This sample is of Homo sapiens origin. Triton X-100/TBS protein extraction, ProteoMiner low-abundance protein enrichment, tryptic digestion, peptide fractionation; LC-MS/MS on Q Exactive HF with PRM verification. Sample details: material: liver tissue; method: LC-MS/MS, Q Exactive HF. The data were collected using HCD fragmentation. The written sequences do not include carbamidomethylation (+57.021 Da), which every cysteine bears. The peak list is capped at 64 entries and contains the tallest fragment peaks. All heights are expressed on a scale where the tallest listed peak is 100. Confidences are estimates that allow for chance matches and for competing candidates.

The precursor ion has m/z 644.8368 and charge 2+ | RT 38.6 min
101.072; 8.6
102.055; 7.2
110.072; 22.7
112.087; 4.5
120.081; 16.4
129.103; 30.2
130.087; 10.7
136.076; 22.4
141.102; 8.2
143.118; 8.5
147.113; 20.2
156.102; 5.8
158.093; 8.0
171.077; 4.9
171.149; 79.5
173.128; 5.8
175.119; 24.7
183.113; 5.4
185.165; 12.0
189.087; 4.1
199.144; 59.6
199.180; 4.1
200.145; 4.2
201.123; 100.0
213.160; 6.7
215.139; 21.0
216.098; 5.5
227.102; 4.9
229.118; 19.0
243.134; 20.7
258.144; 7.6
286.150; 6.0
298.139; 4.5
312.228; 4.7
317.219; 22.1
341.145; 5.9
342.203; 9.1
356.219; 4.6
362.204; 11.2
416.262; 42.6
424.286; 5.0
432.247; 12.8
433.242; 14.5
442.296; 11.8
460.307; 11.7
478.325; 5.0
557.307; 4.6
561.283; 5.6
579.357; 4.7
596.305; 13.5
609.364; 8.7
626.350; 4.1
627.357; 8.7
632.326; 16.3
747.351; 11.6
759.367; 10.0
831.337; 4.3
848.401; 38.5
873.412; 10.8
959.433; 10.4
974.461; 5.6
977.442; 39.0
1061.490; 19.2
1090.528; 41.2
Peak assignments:
y1+ +K 147.113
y3+ +GI 317.219
y4+ +D 432.247
y5+ +E 561.283
y6+ +A 632.326
y7+ +D 747.351
y8+ +T 848.401
y9+ +E 977.442
y10+ +I 1090.528
b2+ +VV 199.144
b3+ +I 312.228
y1-H2O+ 129.103
y1-NH3+ 130.087
y9-H2O+ 959.433
a2+ 171.149
VIE internal 342.203
imm(E) 102.055
b2+ 13C 200.145
Best hit: VVIETDAEDGIK 0.99
Theoretical neutral mass: 1287.6558 Da
Precursor mass error: +2.5 ppm
Intensity explained: 43%
Bond coverage: 9 of 11
Protein: Mitochondrial enolase superfamily member 1 (ENOSF1, Q7L5Y1)
Residues: 39-50
Species: Homo sapiens
Order not fixed by the main ion series: G10-I11